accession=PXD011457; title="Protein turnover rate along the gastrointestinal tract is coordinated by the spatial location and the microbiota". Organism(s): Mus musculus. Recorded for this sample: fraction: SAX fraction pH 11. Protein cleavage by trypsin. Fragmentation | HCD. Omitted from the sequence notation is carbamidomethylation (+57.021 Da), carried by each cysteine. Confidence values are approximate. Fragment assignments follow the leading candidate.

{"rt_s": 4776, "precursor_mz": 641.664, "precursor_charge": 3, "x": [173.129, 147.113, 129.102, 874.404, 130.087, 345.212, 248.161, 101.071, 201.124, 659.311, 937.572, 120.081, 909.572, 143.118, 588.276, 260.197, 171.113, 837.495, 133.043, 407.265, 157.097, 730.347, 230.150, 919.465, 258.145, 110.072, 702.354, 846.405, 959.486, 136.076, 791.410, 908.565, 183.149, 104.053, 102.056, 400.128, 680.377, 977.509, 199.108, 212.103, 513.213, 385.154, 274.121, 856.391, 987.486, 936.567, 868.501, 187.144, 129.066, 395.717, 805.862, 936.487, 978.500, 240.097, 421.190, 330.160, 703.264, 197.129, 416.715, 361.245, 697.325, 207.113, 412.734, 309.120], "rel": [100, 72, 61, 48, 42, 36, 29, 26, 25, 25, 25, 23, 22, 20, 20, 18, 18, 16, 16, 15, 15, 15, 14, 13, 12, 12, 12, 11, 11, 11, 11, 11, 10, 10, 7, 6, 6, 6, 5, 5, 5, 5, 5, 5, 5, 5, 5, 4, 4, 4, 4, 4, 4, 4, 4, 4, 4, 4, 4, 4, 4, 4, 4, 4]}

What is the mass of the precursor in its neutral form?
That works out to 1921.970 Da: (m/z − 1.00728) × 3.

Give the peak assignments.
147.11 is y1 +K, 260.20 is y2 +L, 407.27 is y3 +F, 680.38 is y5 +CL, 588.28 is b5, 659.31 is b6 +A, 330.16 is b6 2+, 730.35 is b7 +A, 874.40 is b9 +SG, 987.49 is b10 +I, 129.10 is y1-H2O, 130.09 is y1-NH3, 791.41 is y6-NH3, 919.47 is y7-NH3, 856.39 is b9-H2O, 101.07 is a1, 702.35 is a7, 846.41 is a9, 959.49 is a10, 258.15 is int SGI, 421.19 is int CLF, 102.06 is imm E, 120.08 is imm F, 133.04 is imm C(cam)

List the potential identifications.
QRSSEAASGIQQCLFLK
Est. probability: 0.99
Next best: none

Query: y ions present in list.
y1, y2, y3 and y5.

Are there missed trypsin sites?
1 skipped, after R2.